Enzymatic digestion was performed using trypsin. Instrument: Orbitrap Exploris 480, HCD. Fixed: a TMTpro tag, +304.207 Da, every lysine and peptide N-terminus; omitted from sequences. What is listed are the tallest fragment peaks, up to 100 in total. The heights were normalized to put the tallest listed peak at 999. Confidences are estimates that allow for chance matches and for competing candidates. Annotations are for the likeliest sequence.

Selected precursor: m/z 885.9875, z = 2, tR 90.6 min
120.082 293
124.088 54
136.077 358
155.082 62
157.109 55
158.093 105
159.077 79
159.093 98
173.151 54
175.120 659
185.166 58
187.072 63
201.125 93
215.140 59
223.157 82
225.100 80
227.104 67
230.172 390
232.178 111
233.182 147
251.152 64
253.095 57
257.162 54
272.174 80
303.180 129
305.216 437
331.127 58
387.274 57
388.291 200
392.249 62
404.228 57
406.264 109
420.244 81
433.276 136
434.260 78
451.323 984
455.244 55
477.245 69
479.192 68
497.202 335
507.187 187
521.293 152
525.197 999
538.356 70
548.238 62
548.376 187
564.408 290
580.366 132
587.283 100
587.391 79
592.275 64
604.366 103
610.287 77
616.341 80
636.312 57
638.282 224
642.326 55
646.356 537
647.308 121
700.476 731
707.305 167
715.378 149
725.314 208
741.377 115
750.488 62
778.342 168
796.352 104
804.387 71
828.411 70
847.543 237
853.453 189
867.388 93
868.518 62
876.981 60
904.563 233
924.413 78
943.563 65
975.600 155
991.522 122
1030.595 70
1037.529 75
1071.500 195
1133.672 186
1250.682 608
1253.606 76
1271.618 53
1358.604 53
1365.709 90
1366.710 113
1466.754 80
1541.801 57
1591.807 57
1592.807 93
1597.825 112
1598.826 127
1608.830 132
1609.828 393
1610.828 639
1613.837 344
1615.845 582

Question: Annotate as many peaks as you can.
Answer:
175.120  y1
387.274  y3
587.391  y5
700.476  y6
943.563  y9
1030.595  y10
1250.682  y12
1365.709  y13
406.264  b1
521.293  b2
741.377  b4
828.411  b5
1071.500  b8
1271.618  b10
157.109  y1-H2O
158.093  y1-NH3
257.162  y2-NH3
1253.606  b10-H2O
876.981  p-H2O++
331.127  int(SGAD)
136.077  imm Y
305.216  whole tag
1366.710  y13 isotope

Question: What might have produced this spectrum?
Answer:
1. TDGYSGADISIIVR (0.99)

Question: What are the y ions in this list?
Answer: y1, y3, y5, y6, y9, y10, y12 and y13.

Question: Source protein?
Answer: Vacuolar protein sorting-associated protein 4B (Vps4b, P46467), residues 333 to 346.

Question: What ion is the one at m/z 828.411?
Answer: m/z 828.411 is labelled b5, which refers to the first 5 residues (TDGYS), charge 1+.

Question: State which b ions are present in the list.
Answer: b1, b2, b4, b5, b8 and b10.